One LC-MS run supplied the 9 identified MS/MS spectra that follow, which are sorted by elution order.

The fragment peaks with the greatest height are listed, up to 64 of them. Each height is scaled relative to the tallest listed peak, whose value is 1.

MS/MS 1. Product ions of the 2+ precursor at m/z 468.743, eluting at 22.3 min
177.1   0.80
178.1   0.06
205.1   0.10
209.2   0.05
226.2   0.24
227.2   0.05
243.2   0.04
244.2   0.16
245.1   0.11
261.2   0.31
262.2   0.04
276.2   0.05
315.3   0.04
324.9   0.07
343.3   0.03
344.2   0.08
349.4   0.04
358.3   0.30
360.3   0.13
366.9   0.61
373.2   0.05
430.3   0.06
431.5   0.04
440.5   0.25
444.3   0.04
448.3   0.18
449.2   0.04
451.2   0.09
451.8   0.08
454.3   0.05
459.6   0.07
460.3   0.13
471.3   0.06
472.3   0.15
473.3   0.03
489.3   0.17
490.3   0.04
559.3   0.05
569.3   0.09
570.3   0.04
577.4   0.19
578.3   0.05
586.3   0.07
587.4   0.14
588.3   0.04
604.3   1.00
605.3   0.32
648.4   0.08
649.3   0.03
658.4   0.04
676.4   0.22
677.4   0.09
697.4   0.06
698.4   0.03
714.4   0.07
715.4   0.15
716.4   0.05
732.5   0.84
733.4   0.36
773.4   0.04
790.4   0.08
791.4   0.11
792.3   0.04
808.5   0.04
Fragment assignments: 177.1 is a2 | 205.1 is b2 | 243.2 is y2-H2O | 244.2 is y2-NH3 | 261.2 is y2 | 315.3 is b3-H2O | 343.3 is y3-NH3 | 360.3 is y3 | 366.9 is y6++ | 430.3 is b4-H2O | 440.5 is y7++ | 448.3 is b4 | 449.2 is b4 M+1 | 471.3 is y4-H2O | 472.3 is y4-NH3 | 473.3 is y4-NH3 M+1 | 489.3 is y4 | 490.3 is y4 M+1 | 559.3 is b5-H2O | 577.4 is b5 | 578.3 is b5 M+1 | 586.3 is y5-H2O | 587.4 is y5-NH3 | 588.3 is y5-NH3 M+1 | 604.3 is y5 | 605.3 is y5 M+1 | 648.4 is a6 | 658.4 is b6-H2O | 676.4 is b6 | 677.4 is b6 M+1 | 714.4 is y6-H2O | 715.4 is y6-NH3 | 716.4 is y6-NH3 M+1 | 732.5 is y6 | 733.4 is y6 M+1 | 773.4 is b7-NH3 | 790.4 is b7
Match: GFKDEVNK
Reliability: 0.99

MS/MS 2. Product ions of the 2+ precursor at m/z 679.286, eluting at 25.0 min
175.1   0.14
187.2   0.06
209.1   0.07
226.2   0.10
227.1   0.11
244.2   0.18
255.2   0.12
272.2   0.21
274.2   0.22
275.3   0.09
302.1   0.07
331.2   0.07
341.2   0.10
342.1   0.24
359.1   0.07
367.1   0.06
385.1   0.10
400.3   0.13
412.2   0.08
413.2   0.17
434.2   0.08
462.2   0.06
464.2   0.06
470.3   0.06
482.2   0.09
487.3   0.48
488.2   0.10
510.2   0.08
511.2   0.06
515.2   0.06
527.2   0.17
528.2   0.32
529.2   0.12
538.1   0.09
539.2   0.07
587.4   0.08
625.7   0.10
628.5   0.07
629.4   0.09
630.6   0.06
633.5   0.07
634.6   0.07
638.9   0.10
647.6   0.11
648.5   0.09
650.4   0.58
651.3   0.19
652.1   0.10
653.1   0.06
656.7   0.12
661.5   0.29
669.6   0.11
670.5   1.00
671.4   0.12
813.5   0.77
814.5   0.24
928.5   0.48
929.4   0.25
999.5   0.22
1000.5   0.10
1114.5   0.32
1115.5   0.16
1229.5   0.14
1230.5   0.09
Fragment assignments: 175.1 is y1 | 226.2 is b2-H2O | 227.1 is b2-NH3 | 244.2 is b2 | 255.2 is y2-NH3 | 272.2 is y2 | 331.2 is a3 | 341.2 is b3-H2O | 342.1 is b3-NH3 | 359.1 is b3 | 400.3 is y3 | 412.2 is b4-H2O | 413.2 is b4-NH3 | 470.3 is y4-NH3 | 487.3 is y4 | 488.2 is y4 M+1 | 527.2 is b5-H2O | 528.2 is b5-NH3 | 529.2 is b5-NH3 M+1 | 633.5 is y5-NH3 | 650.4 is y5 | 651.3 is y5 M+1 | 670.5 is precursor-H2O++ | 813.5 is y6 | 814.5 is y6 M+1 | 928.5 is y7 | 929.4 is y7 M+1 | 999.5 is y8 | 1000.5 is y8 M+1 | 1114.5 is y9 | 1115.5 is y9 M+1 | 1229.5 is y10 | 1230.5 is y10 M+1
Match: QDDADYYSQPR
Reliability: 0.99

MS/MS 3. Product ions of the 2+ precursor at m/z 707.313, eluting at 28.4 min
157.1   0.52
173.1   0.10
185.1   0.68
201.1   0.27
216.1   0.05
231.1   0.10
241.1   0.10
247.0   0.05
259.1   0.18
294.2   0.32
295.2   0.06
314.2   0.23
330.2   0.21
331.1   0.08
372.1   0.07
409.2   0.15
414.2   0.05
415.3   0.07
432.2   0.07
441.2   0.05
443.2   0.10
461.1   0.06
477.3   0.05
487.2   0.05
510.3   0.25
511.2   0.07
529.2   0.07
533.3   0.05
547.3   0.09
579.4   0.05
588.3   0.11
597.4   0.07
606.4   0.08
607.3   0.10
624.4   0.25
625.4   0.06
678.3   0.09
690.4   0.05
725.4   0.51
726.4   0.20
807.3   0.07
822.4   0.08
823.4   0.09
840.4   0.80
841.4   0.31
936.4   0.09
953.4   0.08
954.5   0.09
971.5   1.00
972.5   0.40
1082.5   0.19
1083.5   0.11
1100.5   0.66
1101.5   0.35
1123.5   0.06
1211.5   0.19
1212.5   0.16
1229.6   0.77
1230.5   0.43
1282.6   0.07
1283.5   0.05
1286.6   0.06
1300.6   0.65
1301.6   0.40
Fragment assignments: 157.1 is a2 | 185.1 is b2 | 294.2 is y2 | 314.2 is b3 | 409.2 is y3 | 415.3 is a4 | 443.2 is b4 | 477.3 is y8-H2O++ | 510.3 is y4 | 511.2 is y4 M+1 | 606.4 is y5-H2O | 607.3 is y5-NH3 | 624.4 is y5 | 625.4 is y5 M+1 | 725.4 is y6 | 726.4 is y6 M+1 | 822.4 is y7-H2O | 823.4 is y7-NH3 | 840.4 is y7 | 841.4 is y7 M+1 | 953.4 is y8-H2O | 954.5 is y8-NH3 | 971.5 is y8 | 972.5 is y8 M+1 | 1082.5 is y9-H2O | 1100.5 is y9 | 1101.5 is y9 M+1 | 1211.5 is y10-H2O | 1229.6 is y10 | 1230.5 is y10 M+1 | 1282.6 is y11-H2O | 1300.6 is y11 | 1301.6 is y11 M+1
Match: IAEEMDTNTDFK
Reliability: 0.99

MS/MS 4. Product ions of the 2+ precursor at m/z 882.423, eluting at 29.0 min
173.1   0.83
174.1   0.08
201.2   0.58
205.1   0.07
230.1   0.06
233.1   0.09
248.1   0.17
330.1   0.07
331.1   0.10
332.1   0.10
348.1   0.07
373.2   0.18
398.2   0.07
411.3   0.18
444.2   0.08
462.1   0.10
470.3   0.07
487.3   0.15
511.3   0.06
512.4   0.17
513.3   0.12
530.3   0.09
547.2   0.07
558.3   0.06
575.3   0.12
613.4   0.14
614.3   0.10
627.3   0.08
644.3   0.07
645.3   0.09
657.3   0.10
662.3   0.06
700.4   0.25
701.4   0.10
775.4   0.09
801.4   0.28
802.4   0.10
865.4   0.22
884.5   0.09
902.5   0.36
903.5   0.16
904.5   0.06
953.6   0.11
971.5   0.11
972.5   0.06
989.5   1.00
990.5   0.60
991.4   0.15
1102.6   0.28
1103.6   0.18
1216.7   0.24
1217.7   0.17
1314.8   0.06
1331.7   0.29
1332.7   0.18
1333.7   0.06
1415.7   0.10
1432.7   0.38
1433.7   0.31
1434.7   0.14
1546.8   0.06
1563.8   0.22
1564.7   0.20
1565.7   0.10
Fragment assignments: 173.1 is a2 | 201.2 is b2 | 230.1 is y2-H2O | 248.1 is y2 | 332.1 is b3 | 411.3 is y3 | 512.4 is y4 | 530.3 is b5-H2O | 613.4 is y5 | 644.3 is b6-H2O | 645.3 is b6-NH3 | 657.3 is y12-H2O++ | 662.3 is b6 | 700.4 is y6 | 701.4 is y6 M+1 | 775.4 is b7 | 801.4 is y7 | 802.4 is y7 M+1 | 884.5 is y8-H2O | 902.5 is y8 | 903.5 is y8 M+1 | 971.5 is y9-H2O | 989.5 is y9 | 990.5 is y9 M+1 | 1102.6 is y10 | 1103.6 is y10 M+1 | 1216.7 is y11 | 1217.7 is y11 M+1 | 1314.8 is y12-NH3 | 1331.7 is y12 | 1332.7 is y12 M+1 | 1415.7 is y13-NH3 | 1432.7 is y13 | 1433.7 is y13 M+1 | 1546.8 is y14-NH3 | 1563.8 is y14 | 1564.7 is y14 M+1
Match: TVMTDNLSTTSTTYTK
Reliability: 0.99

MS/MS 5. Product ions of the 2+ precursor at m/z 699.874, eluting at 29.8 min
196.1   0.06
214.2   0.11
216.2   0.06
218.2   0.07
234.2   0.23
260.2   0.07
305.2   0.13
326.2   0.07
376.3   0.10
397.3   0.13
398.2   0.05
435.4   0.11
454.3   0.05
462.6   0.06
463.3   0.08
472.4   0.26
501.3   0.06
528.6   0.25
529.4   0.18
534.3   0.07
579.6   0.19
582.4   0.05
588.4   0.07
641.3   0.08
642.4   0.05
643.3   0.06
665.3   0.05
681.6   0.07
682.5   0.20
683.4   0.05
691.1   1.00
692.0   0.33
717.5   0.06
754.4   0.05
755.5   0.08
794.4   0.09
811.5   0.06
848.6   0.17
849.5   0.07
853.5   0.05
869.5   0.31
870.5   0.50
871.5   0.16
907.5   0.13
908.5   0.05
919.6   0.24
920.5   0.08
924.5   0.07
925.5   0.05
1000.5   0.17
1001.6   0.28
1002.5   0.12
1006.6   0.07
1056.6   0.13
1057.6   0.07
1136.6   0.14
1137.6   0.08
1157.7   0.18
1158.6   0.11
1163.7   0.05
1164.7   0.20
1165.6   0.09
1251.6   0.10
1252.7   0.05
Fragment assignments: 214.2 is a2 | 218.2 is y2 | 305.2 is y3 | 326.2 is b3-NH3 | 376.3 is y4 | 463.3 is b4-NH3 | 534.3 is b5-NH3 | 579.6 is y11++ | 588.4 is y6 | 665.3 is b6-NH3 | 682.5 is b6 | 683.4 is b6 M+1 | 691.1 is precursor-H2O++ | 717.5 is y7 | 794.4 is b7-NH3 | 811.5 is b7 | 848.6 is y8 | 849.5 is y8 M+1 | 907.5 is b8-NH3 | 908.5 is b8-NH3 M+1 | 919.6 is y9 | 920.5 is y9 M+1 | 924.5 is b8 | 1006.6 is b9-NH3 | 1056.6 is y10 | 1057.6 is y10 M+1 | 1157.7 is y11 | 1158.6 is y11 M+1 | 1163.7 is b11-H2O | 1164.7 is b11-NH3 | 1165.6 is b11-NH3 M+1
Match: QITHAMELVASAK
Reliability: 0.99

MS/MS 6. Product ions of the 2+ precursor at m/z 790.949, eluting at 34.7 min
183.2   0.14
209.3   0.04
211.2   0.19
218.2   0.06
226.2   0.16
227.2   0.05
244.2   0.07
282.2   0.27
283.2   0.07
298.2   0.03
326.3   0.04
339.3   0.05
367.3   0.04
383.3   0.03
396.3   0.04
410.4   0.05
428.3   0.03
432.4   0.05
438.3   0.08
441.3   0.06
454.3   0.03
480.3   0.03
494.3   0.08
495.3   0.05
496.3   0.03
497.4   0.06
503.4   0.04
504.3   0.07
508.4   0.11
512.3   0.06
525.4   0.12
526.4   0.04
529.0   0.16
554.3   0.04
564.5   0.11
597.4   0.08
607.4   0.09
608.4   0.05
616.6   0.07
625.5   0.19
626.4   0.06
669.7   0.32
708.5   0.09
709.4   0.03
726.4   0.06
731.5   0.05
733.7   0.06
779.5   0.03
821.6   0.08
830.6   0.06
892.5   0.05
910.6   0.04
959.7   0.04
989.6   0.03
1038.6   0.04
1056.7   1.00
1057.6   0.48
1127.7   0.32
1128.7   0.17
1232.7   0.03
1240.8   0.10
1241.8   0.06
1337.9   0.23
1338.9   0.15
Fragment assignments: 218.2 is y2 | 226.2 is b2-H2O | 244.2 is b2 | 432.4 is y4 | 454.3 is b4 | 497.4 is a5 | 503.4 is y5 | 508.4 is b5-NH3 | 525.4 is b5 | 526.4 is b5 M+1 | 529.0 is y10++ | 564.5 is y11++ | 616.6 is y6 | 669.7 is y13++ | 731.5 is y7 | 830.6 is y8 | 959.7 is y9 | 1038.6 is y10-H2O | 1056.7 is y10 | 1057.6 is y10 M+1 | 1127.7 is y11 | 1128.7 is y11 M+1 | 1232.7 is b12-H2O | 1240.8 is y12 | 1241.8 is y12 M+1 | 1337.9 is y13 | 1338.9 is y13 M+1
Match: DKPLAPEVDLATIAK
Reliability: 0.99

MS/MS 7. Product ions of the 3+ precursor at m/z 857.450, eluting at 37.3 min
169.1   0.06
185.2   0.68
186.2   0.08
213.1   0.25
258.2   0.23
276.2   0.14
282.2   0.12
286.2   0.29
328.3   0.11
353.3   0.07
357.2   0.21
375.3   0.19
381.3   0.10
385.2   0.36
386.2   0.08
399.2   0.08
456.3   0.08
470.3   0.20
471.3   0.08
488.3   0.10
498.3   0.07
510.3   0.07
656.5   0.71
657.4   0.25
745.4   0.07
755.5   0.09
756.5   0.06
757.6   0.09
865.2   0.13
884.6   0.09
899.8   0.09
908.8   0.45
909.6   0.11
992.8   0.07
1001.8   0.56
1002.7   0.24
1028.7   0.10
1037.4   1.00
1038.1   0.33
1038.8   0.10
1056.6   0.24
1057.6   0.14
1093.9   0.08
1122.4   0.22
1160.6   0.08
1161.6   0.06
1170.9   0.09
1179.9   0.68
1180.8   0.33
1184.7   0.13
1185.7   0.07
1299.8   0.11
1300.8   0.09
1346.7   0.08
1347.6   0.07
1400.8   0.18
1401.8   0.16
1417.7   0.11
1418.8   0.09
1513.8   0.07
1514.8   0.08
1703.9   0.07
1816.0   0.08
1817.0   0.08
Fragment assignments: 185.2 is a2 | 213.1 is b2 | 258.2 is y2-H2O | 276.2 is y2 | 328.3 is b3 | 357.2 is y3-H2O or a4 | 375.3 is y3 | 385.2 is b4 | 386.2 is b4 M+1 | 470.3 is y4-H2O or a5 | 488.3 is y4 | 498.3 is b5 | 656.5 is y6 | 657.4 is y6 M+1 | 755.5 is y7 | 757.6 is y14++ | 865.2 is y16++ | 884.6 is y8 | 908.8 is y17++ or b17++ | 1001.8 is y18++ | 1037.4 is y19++ | 1056.6 is y10 | 1093.9 is y20++ | 1122.4 is y21++ | 1179.9 is y22++ | 1184.7 is y11 | 1185.7 is y11 M+1 | 1299.8 is y12 | 1300.8 is y12 M+1 | 1400.8 is y13 | 1401.8 is y13 M+1 | 1513.8 is y14 | 1514.8 is b14 | 1816.0 is y17 | 1817.0 is y17 M+1
Match: VIDGIAWSNTLTDKGDEVPALVEK
Reliability: 0.99

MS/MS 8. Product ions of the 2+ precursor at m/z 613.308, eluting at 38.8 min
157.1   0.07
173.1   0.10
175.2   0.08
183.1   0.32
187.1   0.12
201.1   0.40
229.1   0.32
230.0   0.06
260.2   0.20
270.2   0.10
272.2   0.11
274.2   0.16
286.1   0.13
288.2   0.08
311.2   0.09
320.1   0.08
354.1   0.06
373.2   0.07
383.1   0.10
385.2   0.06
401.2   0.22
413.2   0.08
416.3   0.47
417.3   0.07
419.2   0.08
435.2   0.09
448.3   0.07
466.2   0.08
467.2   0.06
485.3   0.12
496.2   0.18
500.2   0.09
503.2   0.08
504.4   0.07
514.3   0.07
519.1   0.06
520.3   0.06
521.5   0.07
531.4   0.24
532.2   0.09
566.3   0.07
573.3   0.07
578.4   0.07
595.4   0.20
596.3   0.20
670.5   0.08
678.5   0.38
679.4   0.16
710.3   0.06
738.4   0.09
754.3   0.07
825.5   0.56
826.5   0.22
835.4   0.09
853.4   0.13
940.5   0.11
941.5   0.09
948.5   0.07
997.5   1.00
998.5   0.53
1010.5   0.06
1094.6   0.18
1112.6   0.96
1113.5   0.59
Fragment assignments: 201.1 is a2 | 229.1 is b2 | 260.2 is y2 | 286.1 is b3 | 373.2 is a4 | 383.1 is b4-H2O | 401.2 is b4 | 413.2 is y7++ | 416.3 is y4 | 417.3 is y4 M+1 | 514.3 is y5-NH3 | 520.3 is a5 | 531.4 is y5 | 532.2 is y5 M+1 | 678.5 is y6 | 679.4 is y6 M+1 | 825.5 is y7 | 826.5 is y7 M+1 | 940.5 is y8 | 948.5 is b9-H2O | 997.5 is y9 | 998.5 is y9 M+1 | 1094.6 is y10-H2O | 1112.6 is y10 | 1113.5 is y10 M+1
Match: LDGDFFDGVLK
Reliability: 0.99

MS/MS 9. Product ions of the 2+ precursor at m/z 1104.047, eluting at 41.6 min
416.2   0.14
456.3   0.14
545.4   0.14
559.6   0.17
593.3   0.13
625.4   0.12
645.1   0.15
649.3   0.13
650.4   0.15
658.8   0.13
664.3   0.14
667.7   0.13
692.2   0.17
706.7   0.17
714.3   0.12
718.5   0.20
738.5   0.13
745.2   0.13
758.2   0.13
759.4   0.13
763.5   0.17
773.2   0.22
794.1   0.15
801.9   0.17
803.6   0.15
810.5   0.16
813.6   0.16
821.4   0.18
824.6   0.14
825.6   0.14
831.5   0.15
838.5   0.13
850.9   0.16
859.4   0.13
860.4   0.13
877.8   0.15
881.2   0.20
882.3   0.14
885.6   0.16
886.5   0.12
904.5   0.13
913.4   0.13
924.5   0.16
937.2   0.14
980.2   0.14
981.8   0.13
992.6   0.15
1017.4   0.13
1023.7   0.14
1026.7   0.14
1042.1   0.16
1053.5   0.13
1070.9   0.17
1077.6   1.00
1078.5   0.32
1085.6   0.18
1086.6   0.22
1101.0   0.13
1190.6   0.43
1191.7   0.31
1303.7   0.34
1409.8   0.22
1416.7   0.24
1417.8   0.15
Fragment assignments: 416.2 is b4 | 545.4 is b5 | 650.4 is y6 | 664.3 is a6 | 692.2 is b6 | 904.5 is b8 | 1017.4 is b9 | 1077.6 is y10 | 1078.5 is y10 M+1 | 1190.6 is y11 | 1191.7 is y11 M+1 | 1303.7 is y12 | 1416.7 is y13 | 1417.8 is y13 M+1
Match: WGGDEFVLLLPNTDTETTAK
Reliability: 0.90

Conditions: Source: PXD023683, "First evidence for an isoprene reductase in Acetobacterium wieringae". Sample details: organism: enrichment culture (Acetobacterium wieringae and Comamonas sp.); material: cells; medium: H2/bicarbonate minimal medium; treatment: no isoprene; time: 10 days. Digest: trypsin. MS/MS on Orbitrap Fusion Lumos, fragmentation by HCD. Fragment masses are of low resolution, good to about 0.5 m/z.